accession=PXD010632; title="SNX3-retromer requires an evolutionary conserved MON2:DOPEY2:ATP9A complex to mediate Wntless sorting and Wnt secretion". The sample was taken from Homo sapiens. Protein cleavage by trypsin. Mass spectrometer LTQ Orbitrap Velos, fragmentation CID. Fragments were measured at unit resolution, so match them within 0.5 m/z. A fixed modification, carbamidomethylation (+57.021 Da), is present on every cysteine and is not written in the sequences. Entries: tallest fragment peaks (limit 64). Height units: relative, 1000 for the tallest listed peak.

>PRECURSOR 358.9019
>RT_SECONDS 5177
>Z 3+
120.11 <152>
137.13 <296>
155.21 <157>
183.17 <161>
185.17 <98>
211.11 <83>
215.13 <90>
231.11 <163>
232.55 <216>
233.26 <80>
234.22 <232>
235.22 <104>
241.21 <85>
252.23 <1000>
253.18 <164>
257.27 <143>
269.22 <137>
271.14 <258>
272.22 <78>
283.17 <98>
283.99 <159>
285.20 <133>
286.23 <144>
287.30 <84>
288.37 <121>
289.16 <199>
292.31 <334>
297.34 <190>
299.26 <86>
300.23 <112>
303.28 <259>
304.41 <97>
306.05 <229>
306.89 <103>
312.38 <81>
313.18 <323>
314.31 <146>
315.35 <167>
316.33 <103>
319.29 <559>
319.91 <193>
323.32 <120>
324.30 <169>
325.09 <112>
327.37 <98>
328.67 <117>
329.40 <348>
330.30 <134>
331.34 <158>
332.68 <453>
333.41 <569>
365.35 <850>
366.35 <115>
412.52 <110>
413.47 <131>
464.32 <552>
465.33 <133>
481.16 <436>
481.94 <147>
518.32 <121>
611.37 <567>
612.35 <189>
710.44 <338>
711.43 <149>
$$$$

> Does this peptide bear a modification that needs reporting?
Yes, namely a heavy SILAC label on K2 and a heavy SILAC label on K9.

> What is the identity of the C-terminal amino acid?
That is lysine (K).

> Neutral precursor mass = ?
1073.684 Da [(m/z − 1.00728) × 3].

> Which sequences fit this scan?
IK[Label:13C(6)15N(2)]VDFVIPK[Label:13C(6)15N(2)]
Reliability: near certain, 99%
Alternative assignments: n/a

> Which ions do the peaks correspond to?
120.11 Imm-F
137.13 y1-H2O
155.21 y1
234.22 y2-H2O
252.23 y2
365.35 y3
366.35 y3 isotope
412.52 b7++
413.47 y7++
464.32 y4 or b4
481.16 y8++
611.37 y5 or b5
710.44 b6
711.43 b6 isotope

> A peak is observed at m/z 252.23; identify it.
At m/z 252.23 the ion is y2, which denotes the last 2 residues (PK), charge 1+.

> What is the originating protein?
Cold shock domain-containing protein E1 (CSDE1, O75534), residues 287 to 295.

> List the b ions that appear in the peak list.
b6 and b7.

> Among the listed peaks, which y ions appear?
y1, y2, y3, y7 and y8.